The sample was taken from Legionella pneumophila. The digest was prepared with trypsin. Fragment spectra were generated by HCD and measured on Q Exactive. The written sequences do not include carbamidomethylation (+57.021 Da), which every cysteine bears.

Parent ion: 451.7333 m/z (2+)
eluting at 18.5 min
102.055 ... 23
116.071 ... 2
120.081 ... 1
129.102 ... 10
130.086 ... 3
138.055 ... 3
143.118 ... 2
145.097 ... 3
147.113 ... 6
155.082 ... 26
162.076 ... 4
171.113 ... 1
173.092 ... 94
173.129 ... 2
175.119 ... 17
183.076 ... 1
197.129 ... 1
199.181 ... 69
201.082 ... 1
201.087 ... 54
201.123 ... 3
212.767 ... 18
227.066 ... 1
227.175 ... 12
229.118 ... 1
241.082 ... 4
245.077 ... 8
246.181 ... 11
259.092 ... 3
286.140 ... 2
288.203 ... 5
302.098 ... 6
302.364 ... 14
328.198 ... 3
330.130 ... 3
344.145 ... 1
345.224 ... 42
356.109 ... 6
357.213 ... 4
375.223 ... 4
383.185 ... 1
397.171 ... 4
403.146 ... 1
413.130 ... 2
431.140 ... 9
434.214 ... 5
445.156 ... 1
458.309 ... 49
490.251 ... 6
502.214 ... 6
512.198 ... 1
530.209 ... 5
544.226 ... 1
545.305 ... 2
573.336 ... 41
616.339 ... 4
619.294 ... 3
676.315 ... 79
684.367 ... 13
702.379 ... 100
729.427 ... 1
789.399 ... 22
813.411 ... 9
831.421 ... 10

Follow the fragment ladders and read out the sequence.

A neutral mass of 901.452 Da follows from the precursor at m/z 451.7333 with charge 2+.

y ions: C-terminus first, starting mass water plus a proton (19.018):
y1 175.119: +156.101 = R
y2 288.203: +113.084 = L/I
y3 345.224: +57.021 = G
y4 458.309: +113.085 = L/I
y5 573.336: +115.027 = D
y6 702.379: +129.043 = E
y7 831.421: +129.042 = E
Remaining mass between the last y ion and MH+: 71.04 = A

Here is the b series, read from the N-terminus and starting from a proton (1.007):
b2 201.087: +200.080 = possibly A + E (order not shown)
b3 330.130: +129.043 = E
b4 445.156: +115.026 = D

The matched peptide is AEEDLGLR, calculated mass 901.451 Da. The mass differences alone cannot distinguish L from I.

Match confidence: 99%
Marked peaks: immonium E = 102.055, int(LG-CO) = 143.118, int(LG) = 171.113, a2 = 173.092, y1 = 175.119, b2-H2O = 183.076, b2 = 201.087, int(DL-CO) = 201.123, int(ED-H2O) = 227.066, int(DL) = 229.118, int(EE-H2O) = 241.082, int(ED) = 245.077, int(EE) = 259.092, int(DLG) = 286.140, y2 = 288.203, y3-NH3 = 328.198, b3 = 330.130, y3 = 345.224, b4 = 445.156, y4 = 458.309, y5 = 573.336, y6-H2O = 684.367, y6 = 702.379, y7-H2O = 813.411, y7 = 831.421